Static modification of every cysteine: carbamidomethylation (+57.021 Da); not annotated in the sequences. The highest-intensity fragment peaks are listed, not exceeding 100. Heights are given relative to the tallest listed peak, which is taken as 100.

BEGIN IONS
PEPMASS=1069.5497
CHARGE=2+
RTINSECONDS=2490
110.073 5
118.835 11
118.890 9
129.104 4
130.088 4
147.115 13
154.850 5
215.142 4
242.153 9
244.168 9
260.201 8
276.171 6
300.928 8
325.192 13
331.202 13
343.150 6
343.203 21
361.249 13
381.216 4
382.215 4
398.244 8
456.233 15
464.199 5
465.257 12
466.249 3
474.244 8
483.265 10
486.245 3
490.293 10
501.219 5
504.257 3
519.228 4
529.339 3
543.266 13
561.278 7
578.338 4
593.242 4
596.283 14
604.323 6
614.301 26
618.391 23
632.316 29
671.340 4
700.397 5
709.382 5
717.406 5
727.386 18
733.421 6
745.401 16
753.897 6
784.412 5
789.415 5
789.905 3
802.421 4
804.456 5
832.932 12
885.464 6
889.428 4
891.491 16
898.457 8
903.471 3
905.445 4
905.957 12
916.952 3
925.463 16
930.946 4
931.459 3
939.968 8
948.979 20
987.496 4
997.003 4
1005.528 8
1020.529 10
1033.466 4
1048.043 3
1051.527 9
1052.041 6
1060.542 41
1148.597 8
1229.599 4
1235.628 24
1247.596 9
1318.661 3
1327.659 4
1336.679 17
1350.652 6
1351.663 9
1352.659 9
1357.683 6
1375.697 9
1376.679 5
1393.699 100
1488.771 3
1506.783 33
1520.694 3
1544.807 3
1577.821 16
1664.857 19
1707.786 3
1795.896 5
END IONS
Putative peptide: GALTMSAIGTSQESADKETIK
Certainty: high, 99%
Modifications: none
Molecular formula: C88H152N24O35S
Explained intensity: 71%
Bonds covered: 19 of 20
From protein: Haloacid dehalogenase-like hydrolase (RAK27_14195, A0AAW9KCF9)
Residues: 242-262
Taxon: Carnobacterium maltaromaticum
Order not shown by the fragments: G1-A2
Peak assignments:
* 147.115 = y1
* 260.201 = y2
* 361.249 = y3
* 490.293 = y4
* 618.391 = y5
* 733.421 = y6
* 804.456 = y7
* 891.491 = y8
* 1020.529 = y9
* 1148.597 = y10
* 1235.628 = y11
* 1336.679 = y12
* 1393.699 = y13
* 1506.783 = y14
* 753.897 = y14++
* 1577.821 = y15
* 789.415 = y15++
* 1664.857 = y16
* 832.932 = y16++
* 1795.896 = y17
* 898.457 = y17++
* 948.979 = y18++
* 1005.528 = y19++
* 242.153 = b3
* 343.203 = b4
* 474.244 = b5
* 561.278 = b6
* 632.316 = b7
* 745.401 = b8
* 802.421 = b9
* 903.471 = b10
* 889.428 = b18++
* 129.104 = y1-H2O
* 130.088 = y1-NH3
* 1318.661 = y12-H2O
* 1375.697 = y13-H2O
* 1376.679 = y13-NH3
* 1488.771 = y14-H2O
* 939.968 = y18-H2O++
* 997.003 = y19-NH3++
* 325.192 = b4-H2O
* 456.233 = b5-H2O
* 543.266 = b6-H2O
* 614.301 = b7-H2O
* 727.386 = b8-H2O
* 784.412 = b9-H2O
* 885.464 = b10-H2O
* 1229.599 = b13-H2O
* 930.946 = b19-H2O++
* 987.496 = b20-H2O++
* 604.323 = a7
* 717.406 = a8
* 1060.542 = p-H2O++
* 215.142 = LT internal

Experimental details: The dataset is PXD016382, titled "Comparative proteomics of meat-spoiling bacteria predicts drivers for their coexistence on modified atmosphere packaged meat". Sample conditions: material: bacterial cells; medium: meat simulation medium; time: exponential growth phase. enzyme=trypsin. The fragmentation method was HCD, and the measurements were made on Q Exactive HF-X.